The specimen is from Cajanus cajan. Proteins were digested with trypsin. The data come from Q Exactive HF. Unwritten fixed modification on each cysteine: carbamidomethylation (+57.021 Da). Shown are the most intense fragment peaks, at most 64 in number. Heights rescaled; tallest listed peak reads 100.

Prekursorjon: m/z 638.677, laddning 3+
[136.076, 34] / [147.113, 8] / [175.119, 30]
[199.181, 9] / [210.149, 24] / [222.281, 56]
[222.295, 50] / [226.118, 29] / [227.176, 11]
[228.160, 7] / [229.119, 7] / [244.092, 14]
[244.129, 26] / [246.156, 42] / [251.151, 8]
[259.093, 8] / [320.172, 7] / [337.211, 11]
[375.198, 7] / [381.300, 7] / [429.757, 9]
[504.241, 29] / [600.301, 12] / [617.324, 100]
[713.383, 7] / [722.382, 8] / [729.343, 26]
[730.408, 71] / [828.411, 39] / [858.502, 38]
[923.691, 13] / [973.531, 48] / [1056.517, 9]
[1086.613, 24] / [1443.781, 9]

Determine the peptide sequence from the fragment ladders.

The neutral mass calculated from the precursor m/z 638.677 and charge 3+ is 1913.009 Da.

y ions in order from the C-terminus, measured from water plus a proton (19.018):
y1 175.119: +156.101 = R
y2 246.156: +71.037 = A
y3 375.198: +129.042 = E
y4 504.241: +129.043 = E
y5 617.324: +113.083 = L/I
y6 730.408: +113.084 = L/I
y7 858.502: +128.094 = K
y8 973.531: +115.029 = D
y9 1086.613: +113.082 = L/I
y? 1443.781: +357.168 = a gap, not read here
Intact peptide (MH+) less the final y ion: 470.24 = a gap, not read here

b ladder, read from the N-terminal end, beginning with a proton (1.007):
b2 244.129: +243.122 = a gap (could be D + K, or R + S, in either order)
b? 600.301: +356.172 = a gap, not read here
b? 729.343: +129.042 = E
b? 828.411: +99.068 = V
b? 1056.517: +228.106 = a gap (could be D + L/I, or E + V, or M + P, in either order)

Between the cleavages of b 244.129 and y 1443.781, by the precursor mass: 227.11 = a gap (could be L/I + N, or Q + V, in either order)
Between the cleavages of b 600.301 and y 1443.781, by the precursor mass: 129.06 = E

Putting the steps together: (243.122 Da)(227.11 Da)EEVLDKLLEEAR. This is not a full sequence. I and L are not distinguished.

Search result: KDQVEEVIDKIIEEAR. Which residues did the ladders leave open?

243.122: KD, 243.122 by calculation
227.11: QV, 227.127 by calculation
Its calculated mass is 1913.011 Da, and the precursor gives 1913.009.

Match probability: 99%
Peak identities: y5 at 617.324, y6 at 730.408, y8 at 973.531, y2 at 246.156, b7 at 828.411, y7 at 858.502, y1 at 175.119, y4 at 504.241, b2-H2O at 226.118, b6 at 729.343, b2 at 244.129, y9 at 1086.613, internal DQ at 244.092, b5 at 600.301, internal II at 227.176, b9 at 1056.517, internal II-CO at 199.181, y7++ at 429.757, y12 at 1443.781, internal EE at 259.093, y12++ at 722.382, y6-NH3 at 713.383, internal VE at 229.119, y3 at 375.198